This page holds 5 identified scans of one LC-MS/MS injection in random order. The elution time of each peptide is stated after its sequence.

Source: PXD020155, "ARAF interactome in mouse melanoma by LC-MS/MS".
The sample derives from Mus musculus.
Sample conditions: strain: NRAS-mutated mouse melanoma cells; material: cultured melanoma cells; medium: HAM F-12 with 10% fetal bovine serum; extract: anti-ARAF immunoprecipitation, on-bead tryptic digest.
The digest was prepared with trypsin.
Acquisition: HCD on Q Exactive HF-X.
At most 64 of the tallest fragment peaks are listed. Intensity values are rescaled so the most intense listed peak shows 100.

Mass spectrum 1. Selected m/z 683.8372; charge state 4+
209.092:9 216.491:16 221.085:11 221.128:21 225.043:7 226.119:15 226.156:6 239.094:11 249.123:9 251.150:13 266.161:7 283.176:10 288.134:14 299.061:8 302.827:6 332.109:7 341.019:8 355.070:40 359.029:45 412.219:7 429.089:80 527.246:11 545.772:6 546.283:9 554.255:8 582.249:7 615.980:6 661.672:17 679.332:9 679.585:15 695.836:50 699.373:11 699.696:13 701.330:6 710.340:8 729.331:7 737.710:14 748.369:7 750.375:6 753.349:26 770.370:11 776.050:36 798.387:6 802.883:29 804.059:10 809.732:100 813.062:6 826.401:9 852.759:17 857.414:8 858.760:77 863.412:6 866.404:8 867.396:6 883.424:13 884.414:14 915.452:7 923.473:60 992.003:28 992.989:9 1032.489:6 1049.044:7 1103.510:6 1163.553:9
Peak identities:
748.37: y7
863.41: y8
545.77: y10^2
695.84: y12^2
753.35: y13^2
802.88: y14^2
923.47: y16^2
615.98: y16^3
992.00: y17^2
661.67: y17^3
699.37: y18^3
737.71: y19^3
776.05: y20^3
809.73: y21^3
858.76: y22^3
857.41: b15^2
992.99: b17^2
288.13: b3-H2O
679.33: prec-H2O^4
679.59: prec-NH3^4
221.13: int TF-CO
249.12: int TF
251.15: int LH
266.16: int HK
332.11: int TDD
Best hit: GTFTDDLHKLVDNWARDAMNLSGR (99%)
tR = 93.2 min

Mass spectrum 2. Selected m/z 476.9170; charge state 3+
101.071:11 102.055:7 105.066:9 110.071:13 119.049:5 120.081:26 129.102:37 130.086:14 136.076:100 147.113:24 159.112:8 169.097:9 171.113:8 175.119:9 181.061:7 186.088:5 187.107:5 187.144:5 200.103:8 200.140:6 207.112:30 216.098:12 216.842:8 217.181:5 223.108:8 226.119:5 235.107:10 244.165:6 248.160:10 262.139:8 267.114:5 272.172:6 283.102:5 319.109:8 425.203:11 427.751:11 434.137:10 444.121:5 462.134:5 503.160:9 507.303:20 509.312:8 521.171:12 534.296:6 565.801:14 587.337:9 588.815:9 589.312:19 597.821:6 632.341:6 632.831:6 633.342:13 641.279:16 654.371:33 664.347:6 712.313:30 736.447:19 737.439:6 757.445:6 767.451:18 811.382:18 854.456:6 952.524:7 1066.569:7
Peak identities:
147.11: y1
507.30: y4
654.37: y5
767.45: y6
952.52: y8
1066.57: y9
597.82: y10^2
633.34: y11^2
235.11: b2
129.10: y1-H2O
130.09: y1-NH3
589.31: y10-NH3^2
207.11: a2
186.09: int GQ
200.10: int AQ
101.07: imm Q
120.08: imm F
136.08: imm Y
Best hit: YAQNGQLFGRFK (99%)
tR = 43.8 min

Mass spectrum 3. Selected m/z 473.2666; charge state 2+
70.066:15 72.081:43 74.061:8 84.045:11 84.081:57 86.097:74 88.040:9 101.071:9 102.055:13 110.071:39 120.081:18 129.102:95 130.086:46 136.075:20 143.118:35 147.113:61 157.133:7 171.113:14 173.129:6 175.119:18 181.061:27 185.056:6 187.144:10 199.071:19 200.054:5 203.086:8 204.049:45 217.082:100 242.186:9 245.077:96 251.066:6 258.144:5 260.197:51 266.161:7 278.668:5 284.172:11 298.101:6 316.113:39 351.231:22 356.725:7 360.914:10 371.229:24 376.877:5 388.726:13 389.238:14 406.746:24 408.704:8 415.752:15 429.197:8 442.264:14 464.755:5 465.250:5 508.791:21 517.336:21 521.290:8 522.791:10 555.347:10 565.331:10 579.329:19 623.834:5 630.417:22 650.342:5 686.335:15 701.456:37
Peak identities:
147.11: y1
260.20: y2
389.24: y3
517.34: y4
630.42: y5
701.46: y6
351.23: y6^2
415.75: y7^2
245.08: b2
316.11: b3
429.20: b4
686.34: b6
129.10: y1-H2O
130.09: y1-NH3
242.19: y2-H2O
371.23: y3-H2O
406.75: y7-H2O^2
298.10: b3-H2O
88.04: a1
217.08: a2
464.76: prec-NH3^2
258.14: int KE
442.26: int EALK
84.05: imm E-H2O
84.08: imm K-NH3
86.10: imm L/I
102.06: imm E
Best hit: DEALKELK (99%)
tR = 28.0 min

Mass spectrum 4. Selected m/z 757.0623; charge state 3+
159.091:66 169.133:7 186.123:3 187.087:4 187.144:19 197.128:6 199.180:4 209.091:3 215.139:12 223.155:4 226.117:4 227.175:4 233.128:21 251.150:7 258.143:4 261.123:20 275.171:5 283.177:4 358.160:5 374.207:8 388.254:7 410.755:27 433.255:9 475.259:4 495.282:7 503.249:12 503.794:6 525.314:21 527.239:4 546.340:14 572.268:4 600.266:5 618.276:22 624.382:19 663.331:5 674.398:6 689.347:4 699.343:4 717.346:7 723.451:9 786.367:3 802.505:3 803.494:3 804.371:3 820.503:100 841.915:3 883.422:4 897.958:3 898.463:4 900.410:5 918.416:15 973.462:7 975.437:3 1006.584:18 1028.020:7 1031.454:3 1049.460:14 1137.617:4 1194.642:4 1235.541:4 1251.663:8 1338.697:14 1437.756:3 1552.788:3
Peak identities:
275.17: y2
388.25: y3
525.31: y4
624.38: y5
723.45: y6
820.50: y7
410.76: y7^2
1006.58: y8
503.79: y8^2
1137.62: y9
1194.64: y10
1251.66: y11
1338.70: y12
1437.76: y13
1552.79: y14
897.96: y16^2
1028.02: y18^2
215.14: b2
475.26: b4
258.14: y2-NH3
495.28: y8-NH3^2
197.13: b2-H2O
187.14: a2
223.16: int HI-CO
233.13: int PY-CO
251.15: int HI
261.12: int PY
358.16: int LED
374.21: int PYL
433.26: int PVVH
503.25: int PYLE
546.34: int PVVHI
618.28: int PYLED
674.40: int PVVHIQ
717.35: int PYLEDV
159.09: imm W
898.46: y16^2 M+1
Best hit: LTPYLEDVSGGMWPVVHIQK (99%)
tR = 81.9 min

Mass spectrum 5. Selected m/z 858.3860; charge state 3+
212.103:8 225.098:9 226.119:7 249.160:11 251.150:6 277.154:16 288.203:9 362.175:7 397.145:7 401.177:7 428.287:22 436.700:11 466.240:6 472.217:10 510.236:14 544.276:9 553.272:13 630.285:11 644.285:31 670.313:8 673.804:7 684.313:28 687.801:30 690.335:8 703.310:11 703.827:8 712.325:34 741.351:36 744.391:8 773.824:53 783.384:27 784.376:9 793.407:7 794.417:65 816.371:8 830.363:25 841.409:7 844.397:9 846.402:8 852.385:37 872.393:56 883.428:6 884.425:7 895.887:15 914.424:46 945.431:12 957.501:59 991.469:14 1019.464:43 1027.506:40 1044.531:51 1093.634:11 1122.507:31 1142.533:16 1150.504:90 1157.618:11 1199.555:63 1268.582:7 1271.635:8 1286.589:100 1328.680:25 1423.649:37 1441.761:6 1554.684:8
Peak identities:
466.24: y4
553.27: y5
684.31: y6
783.38: y7
914.42: y8
1027.51: y9
1142.53: y10
1199.56: y11
1286.59: y12
1423.65: y13
712.33: y13^2
1554.68: y14
401.18: b3
472.22: b4
670.31: b6
741.35: b7
872.39: b8
436.70: b8^2
1019.46: b9
510.24: b9^2
1150.50: b10
644.29: b11^2
687.80: b12^2
773.82: b14^2
830.36: b15^2
895.89: b16^2
1268.58: y12-H2O
362.18: b7-H2O^2
844.40: a8
991.47: a9
1122.51: a10
852.39: prec-H2O^3
225.10: int HS
397.15: int HSGD
Best hit: RDEAPTAMFMHSGDIMVMSGFSR (99%)
tR = 75.8 min